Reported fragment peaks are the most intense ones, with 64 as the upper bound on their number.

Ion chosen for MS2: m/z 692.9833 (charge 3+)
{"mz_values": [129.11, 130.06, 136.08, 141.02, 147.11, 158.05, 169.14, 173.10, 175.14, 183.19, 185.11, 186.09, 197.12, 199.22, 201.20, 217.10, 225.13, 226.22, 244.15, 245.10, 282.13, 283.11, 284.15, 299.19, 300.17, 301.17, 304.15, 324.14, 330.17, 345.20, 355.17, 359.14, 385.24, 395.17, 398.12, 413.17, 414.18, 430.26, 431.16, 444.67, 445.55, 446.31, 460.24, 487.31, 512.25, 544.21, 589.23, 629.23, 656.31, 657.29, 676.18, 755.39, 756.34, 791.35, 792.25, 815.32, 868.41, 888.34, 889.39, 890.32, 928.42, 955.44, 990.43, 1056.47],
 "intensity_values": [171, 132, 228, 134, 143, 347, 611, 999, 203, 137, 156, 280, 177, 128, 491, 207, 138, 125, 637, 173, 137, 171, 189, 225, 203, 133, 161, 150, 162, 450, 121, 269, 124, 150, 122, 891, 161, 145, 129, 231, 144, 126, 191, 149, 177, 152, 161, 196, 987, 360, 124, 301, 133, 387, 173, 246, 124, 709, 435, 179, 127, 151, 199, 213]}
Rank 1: NALVS[Phospho]HLDGTTPVCEDIGR
Certainty: likely, 70%
Alternatives: NALVSHLDGTT[Phospho]PVCEDIGR, long shot, 20%; NALVSHLDGT[Phospho]TPVCEDIGR, long shot, 5%
The fragments leave the site open.
Protein match: Cytochrome b-c1 complex subunit 1, mitochondrial (Uqcrc1, Q9CZ13)
Protein positions: 397-415
Species: Mus musculus
Precursor neutral mass: 2075.928 Da
Ions assigned (first sequence):
- 158.05: a2+
- 173.10: y3++
- 175.14: y1+
- 186.09: b2+
- 282.13: b3-NH3+
- 299.19: b3+
- 345.20: y3+
- 359.14: b7-H3PO4++
- 398.12: b4+
- 460.24: y4+
- 589.23: y5+
- 791.35: y7+
- 792.25: y7+ iso1
- 815.32: b7+
- 888.34: y8+
- 889.39: y8+ iso1

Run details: Species sampled: Mus musculus. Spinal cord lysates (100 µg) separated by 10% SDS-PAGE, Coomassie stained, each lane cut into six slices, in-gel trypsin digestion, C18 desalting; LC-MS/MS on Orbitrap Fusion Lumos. Conditions of this sample: material: spinal cord lysate; extract: SDS-PAGE gel slice, in-gel trypsin digest. These spectra were measured on Orbitrap Fusion Lumos. MS2 resolution: low (0.5 m/z tolerance).